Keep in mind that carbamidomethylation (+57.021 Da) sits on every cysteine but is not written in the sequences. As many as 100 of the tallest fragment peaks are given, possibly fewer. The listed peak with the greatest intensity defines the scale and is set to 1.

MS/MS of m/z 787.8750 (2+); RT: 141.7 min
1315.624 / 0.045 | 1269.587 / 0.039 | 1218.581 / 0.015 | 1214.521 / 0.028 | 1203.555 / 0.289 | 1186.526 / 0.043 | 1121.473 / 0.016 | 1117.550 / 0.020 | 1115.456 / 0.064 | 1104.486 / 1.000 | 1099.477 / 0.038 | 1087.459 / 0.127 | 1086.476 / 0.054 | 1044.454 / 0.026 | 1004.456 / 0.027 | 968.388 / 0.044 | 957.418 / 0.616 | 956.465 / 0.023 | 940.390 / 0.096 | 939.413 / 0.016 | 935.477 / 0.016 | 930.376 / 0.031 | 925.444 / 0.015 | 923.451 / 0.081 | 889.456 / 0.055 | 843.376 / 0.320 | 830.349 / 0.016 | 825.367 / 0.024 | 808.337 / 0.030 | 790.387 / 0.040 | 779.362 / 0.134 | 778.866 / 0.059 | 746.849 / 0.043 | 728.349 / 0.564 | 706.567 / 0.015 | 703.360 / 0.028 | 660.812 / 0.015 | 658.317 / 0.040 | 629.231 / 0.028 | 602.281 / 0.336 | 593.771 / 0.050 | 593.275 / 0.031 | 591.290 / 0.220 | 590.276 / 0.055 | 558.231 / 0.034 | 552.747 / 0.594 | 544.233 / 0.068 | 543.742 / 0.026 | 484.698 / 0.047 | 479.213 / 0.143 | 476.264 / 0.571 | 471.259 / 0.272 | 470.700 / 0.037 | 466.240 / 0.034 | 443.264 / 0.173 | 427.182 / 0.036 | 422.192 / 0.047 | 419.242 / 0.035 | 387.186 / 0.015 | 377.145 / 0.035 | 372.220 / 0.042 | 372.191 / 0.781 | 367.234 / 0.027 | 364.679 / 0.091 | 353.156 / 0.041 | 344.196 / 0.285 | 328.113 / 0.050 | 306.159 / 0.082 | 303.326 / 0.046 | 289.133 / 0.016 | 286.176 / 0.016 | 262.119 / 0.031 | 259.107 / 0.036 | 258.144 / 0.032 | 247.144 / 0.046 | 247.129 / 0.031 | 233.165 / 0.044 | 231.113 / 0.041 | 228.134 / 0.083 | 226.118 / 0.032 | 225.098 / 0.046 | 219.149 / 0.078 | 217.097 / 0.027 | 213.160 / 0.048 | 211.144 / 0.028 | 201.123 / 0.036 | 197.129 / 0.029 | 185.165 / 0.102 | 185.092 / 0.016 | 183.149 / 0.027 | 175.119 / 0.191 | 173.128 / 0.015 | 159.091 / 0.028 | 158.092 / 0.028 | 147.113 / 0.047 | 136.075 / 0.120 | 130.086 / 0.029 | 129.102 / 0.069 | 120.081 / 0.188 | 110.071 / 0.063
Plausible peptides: {"[Gln->pyro-Glu]-QFIVFNDHDGLMR": "99%"}
Mods: cyclisation to pyroglutamate on the N-terminus; Chemical formula: C71H103N19O20S; Calculated mass: 1573.7347 Da; Error: +0.4 ppm; Matched intensity: 81%; Order not shown by the fragments: Q1-F2
Peak assignments: y9 = 1104.49, b3 = 372.19, y8 = 957.42, y9²⁺ = 552.75, y4 = 476.26, y6 = 728.35, y10²⁺ = 602.28, y7 = 843.38, y10 = 1203.56, a3 = 344.20, b4 = 471.26, y5 = 591.29, y1 = 175.12, imm(F) = 120.08, a4 = 443.26, y8²⁺ = 479.21, p-NH3²⁺ = 779.36, y9-NH3 = 1087.46, int(IV-CO) = 185.17, y8-NH3 = 940.39, y6²⁺ = 364.68, y2 = 306.16, int(VF-CO) = 219.15, y9-NH3²⁺ = 544.23, imm(H) = 110.07, p-H2O²⁺ = 778.87, y9-H2O = 1086.48, y10-NH3²⁺ = 593.77, int(IV) = 213.16, y7²⁺ = 422.19, int(VF) = 247.14, y10-NH3 = 1186.53, a2 = 231.11, b11 = 1269.59, b9 = 1099.48, y8-NH3²⁺ = 470.70, b2 = 259.11, int(FND) = 377.15, y3 = 419.24, int(FN) = 262.12, y10-H2O²⁺ = 593.28, y1-NH3 = 158.09, y9-H2O²⁺ = 543.74, y7-H2O = 825.37, y2-NH3 = 289.13, y8-H2O = 939.41

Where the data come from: Sample conditions: organism: microbial mat metagenome (Epsilon- and Gammaproteobacteria); material: filamentous microbial biofilm; setting: shallow-water marine gas vent, about 3 m depth; extract: total protein, Laemmli buffer and urea, in-gel trypsin digest; method: label-free nanoLC-MS/MS, C18, Q Exactive HF, data-dependent acquisition. The protease used was trypsin.